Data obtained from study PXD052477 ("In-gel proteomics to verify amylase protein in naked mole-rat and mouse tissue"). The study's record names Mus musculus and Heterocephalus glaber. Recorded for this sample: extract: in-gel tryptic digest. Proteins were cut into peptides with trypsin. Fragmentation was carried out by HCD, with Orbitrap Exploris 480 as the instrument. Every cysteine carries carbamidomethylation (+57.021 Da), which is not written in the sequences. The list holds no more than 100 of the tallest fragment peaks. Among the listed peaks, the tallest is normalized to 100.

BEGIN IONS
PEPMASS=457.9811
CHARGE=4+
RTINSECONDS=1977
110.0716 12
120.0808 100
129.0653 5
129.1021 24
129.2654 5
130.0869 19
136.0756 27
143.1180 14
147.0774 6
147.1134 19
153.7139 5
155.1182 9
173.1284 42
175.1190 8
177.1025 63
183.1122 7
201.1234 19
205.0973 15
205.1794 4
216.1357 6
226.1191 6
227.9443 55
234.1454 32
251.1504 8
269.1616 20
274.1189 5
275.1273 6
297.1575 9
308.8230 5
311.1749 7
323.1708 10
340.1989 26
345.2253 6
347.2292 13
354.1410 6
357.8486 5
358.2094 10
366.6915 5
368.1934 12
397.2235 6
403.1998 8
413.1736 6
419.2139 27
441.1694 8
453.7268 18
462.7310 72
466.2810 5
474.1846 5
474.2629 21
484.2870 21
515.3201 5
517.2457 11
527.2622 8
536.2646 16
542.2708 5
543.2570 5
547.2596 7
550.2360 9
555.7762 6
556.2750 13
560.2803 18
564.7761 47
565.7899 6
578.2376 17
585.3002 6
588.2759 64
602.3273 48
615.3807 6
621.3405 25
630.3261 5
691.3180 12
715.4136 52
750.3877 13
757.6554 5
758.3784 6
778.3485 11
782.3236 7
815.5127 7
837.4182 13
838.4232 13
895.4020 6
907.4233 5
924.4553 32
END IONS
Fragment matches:
y1 +K: 147.1134
y2 +S: 234.1454
y3 +L: 347.2292
y4 +H: 484.2870
y5 +H: 621.3405
y5(2+): 311.1749
y6 +E: 750.3877
y7 +S: 837.4182
y7(2+): 419.2139
y8 +S: 924.4553
y8(2+): 462.7310
y8(3+): 308.8230
y9(2+) +F: 536.2646
y9(3+): 357.8486
y10(2+) +G: 564.7761
b4: 368.1934
b6 +YG: 588.2759
b8 +LG: 758.3784
y1-H2O: 129.1021
y1-NH3: 130.0869
y2-H2O: 216.1357
y4-H2O: 466.2810
y6-H2O(2+): 366.6915
y8-NH3: 907.4233
y9-H2O(2+): 527.2622
y10-H2O(2+): 555.7762
a4: 340.1989
a6: 560.2803
precursor-NH3(4+): 453.7268
internal T(-h2o)V-CO: 155.1182
internal LS-CO: 173.1284
internal GF-CO: 177.1025
internal T(-h2o)V: 183.1122
internal LS: 201.1234
internal GF: 205.0973
internal HL: 251.1504
internal HH: 275.1273
internal NT(-h2o)V: 297.1575
internal SEH: 354.1410
internal T(-h2o)VYG: 403.1998
immonium H: 110.0716
immonium F: 120.0808
immonium Y: 136.0756
y7 13C: 838.4232
Peptide: ANT(-h2o)VYGLGFSSEHHLSK (80%)
Observed mass: 1827.895 Da